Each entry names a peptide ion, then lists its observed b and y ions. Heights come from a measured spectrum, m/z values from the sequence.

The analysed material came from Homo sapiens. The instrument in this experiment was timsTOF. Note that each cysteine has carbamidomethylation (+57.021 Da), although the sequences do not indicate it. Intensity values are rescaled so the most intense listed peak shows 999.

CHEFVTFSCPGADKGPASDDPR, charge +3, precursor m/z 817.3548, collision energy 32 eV
272.172	999	y2
298.097	783	b2
574.208	705	b4
814.369	754	y8
938.928	578	y18^2
1012.463	548	y19^2
1076.984	696	y20^2
1089.946	715	b20^2
1185.549	333	y12

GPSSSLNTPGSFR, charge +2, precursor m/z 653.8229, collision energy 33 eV
242.114	189	b3
322.187	79	y2
329.146	307	b4
409.219	71	y3
416.178	117	b5
529.262	114	b6
563.294	999	y5
643.305	97	b7
664.341	180	y6
744.352	123	b8
778.384	281	y7
891.468	85	y8
978.500	369	y9
985.458	101	b11
1065.532	241	y10
1152.564	322	y11

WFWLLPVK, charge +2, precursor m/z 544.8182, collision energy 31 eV
343.234	999	y3
456.318	602	y4
520.234	433	b3
569.402	264	y5
633.318	344	b4
755.481	497	y6
902.550	296	y7
942.524	386	b7

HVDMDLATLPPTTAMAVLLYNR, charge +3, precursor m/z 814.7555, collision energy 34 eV
442.203	390	b8^2
452.225	525	y3
490.273	223	y8^2
498.745	377	b9^2
547.271	393	b10^2
565.309	427	y4
598.229	248	b5
678.393	248	y5
696.845	195	b13^2
711.313	226	b6
723.892	999	y13^2
732.364	302	b14^2
777.462	500	y6
780.434	440	y14^2
782.350	223	b7
797.884	242	b15^2
830.958	327	y15^2
833.402	349	b16^2
848.499	314	y7
882.937	113	b17^2
883.398	223	b8
939.479	157	b18^2
979.539	415	y8
980.532	166	y18^2
996.021	333	b19^2
996.482	386	b9
1050.576	229	y9
1151.624	145	y10
1252.672	264	y11
1291.635	292	b12
1349.725	166	y12
1392.683	79	b13
1446.777	85	y13
1463.720	342	b14
1594.760	254	b15

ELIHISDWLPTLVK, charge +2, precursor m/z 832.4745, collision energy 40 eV
246.181	603	y2
460.313	792	y4
493.277	801	b4
557.366	999	y5
606.361	490	b5
808.420	594	b7
856.529	669	y7
1058.588	434	y9
1107.583	547	b9
1171.672	754	y10
1308.731	631	y11
1418.768	434	b12

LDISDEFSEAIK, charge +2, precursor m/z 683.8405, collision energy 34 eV
229.118	281	b2
260.197	251	y2
331.234	233	y3
342.202	128	b3
429.234	220	b4
460.277	327	y4
544.261	350	b5
547.309	302	y5
673.304	220	b6
694.377	389	y6
820.372	197	b7
823.420	396	y7
907.404	146	b8
938.447	313	y8
1025.479	999	y9
1036.447	80	b9
1107.484	187	b10
1138.563	286	y10
1220.568	105	b11
1253.590	265	y11

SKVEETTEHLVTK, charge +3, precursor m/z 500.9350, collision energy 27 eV
216.134	479	b2
248.160	467	y2
315.203	928	b3
347.229	402	y3
414.235	526	y7^2
460.313	497	y4
521.246	520	b9^2
529.280	839	y9^2
573.288	307	b5
577.788	556	b10^2
593.801	248	y10^2
597.372	284	y5
627.322	715	b11^2
643.335	999	y11^2
674.336	272	b6
726.414	449	y6
775.383	390	b7
904.426	254	b8
928.510	414	y8
1057.552	491	y9
1186.595	508	y10

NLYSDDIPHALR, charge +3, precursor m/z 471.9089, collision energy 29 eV
248.653	225	y4^2
297.180	172	y5^2
353.722	46	y6^2
359.240	76	y3
391.198	155	b3
411.235	200	y7^2
468.749	127	y8^2
496.299	127	y4
512.265	131	y9^2
528.243	86	b9^2
593.352	999	y5
593.796	77	y10^2
620.304	70	b11^2
706.436	83	y6
821.463	127	y7
936.490	113	y8
1023.522	106	y9

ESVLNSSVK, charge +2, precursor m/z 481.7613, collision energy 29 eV
246.181	117	y2
333.213	132	y3
420.245	288	y4
534.288	658	y5
647.372	999	y6
717.341	124	b7
746.441	587	y7
816.410	103	b8
833.473	245	y8

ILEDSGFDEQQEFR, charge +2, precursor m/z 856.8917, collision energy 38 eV
227.175	907	b2
322.187	999	y2
356.218	630	b3
451.230	470	y3
471.245	529	b4
558.277	663	b5
579.289	865	y4
615.298	520	b6
707.347	420	y5
762.367	739	b7
836.390	546	y6
877.394	646	b8
951.417	386	y7
1006.436	495	b9
1098.485	940	y8
1155.506	571	y9
1357.566	638	y11
1391.596	495	b12
1486.608	311	y12
1538.665	420	b13

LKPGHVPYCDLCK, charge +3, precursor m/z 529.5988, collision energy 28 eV
535.254	378	y4
596.268	714	y9^2
632.388	261	b6
673.305	999	y11^2
695.285	331	y5
737.352	322	y12^2
858.348	336	y6
955.401	892	y7
1054.470	215	y8